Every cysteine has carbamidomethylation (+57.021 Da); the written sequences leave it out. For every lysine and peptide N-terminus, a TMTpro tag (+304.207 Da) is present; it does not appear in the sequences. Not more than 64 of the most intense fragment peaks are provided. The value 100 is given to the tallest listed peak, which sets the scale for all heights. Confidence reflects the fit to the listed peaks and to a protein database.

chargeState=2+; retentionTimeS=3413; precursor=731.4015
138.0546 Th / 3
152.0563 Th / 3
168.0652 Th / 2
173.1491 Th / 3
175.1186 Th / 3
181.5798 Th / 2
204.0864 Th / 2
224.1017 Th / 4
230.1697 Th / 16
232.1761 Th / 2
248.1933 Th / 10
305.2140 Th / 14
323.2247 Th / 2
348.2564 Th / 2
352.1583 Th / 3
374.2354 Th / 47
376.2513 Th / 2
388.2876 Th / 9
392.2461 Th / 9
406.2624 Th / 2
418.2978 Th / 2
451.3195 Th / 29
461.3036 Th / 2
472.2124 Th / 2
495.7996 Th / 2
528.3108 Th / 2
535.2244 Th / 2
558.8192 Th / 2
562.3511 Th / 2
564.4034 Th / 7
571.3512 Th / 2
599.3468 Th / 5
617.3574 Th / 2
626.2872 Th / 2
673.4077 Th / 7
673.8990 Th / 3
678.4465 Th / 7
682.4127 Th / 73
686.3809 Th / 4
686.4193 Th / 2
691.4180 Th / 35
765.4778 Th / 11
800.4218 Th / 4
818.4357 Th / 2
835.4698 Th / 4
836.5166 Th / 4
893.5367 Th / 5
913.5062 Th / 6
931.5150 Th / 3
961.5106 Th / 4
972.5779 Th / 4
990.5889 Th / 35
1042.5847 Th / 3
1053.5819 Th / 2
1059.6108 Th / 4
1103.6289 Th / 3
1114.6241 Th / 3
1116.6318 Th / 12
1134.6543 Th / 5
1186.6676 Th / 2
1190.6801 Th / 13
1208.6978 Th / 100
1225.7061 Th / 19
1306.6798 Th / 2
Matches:
- S[Phospho]PGASNLK [0.99]
Mods: phosphorylation on S1
Formula: C48[13C]14H107N12[15N]4O21P
Calculated monoisotopic mass: 1460.7885 Da
Error: -0.1 ppm
Explained intensity: 45%
Bonds covered: 7 of 7
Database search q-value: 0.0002
Measured neutral mass: 1460.788 Da
What each peak is: 305.2140: tag ion, 374.2354: y4-H2O^2, 451.3195: y1, 472.2124: b1, 495.7996: y7^2, 528.3108: b3-H3PO4, 564.4034: y2, 599.3468: b4-H3PO4, 626.2872: b3, 678.4465: y3, 682.4127: parent-H3PO4^2, 686.3809: b5-H3PO4, 765.4778: y4, 800.4218: b6-H3PO4, 836.5166: y5, 893.5367: y6, 913.5062: b7-H3PO4, 972.5779: y7-H2O, 990.5889: y7

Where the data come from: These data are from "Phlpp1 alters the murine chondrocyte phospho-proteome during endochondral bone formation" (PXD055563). The sample was sourced from Mus musculus. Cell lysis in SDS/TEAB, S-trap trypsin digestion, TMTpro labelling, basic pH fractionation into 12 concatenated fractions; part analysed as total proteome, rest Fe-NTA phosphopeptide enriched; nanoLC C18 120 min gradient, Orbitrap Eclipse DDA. Cleaved with trypsin.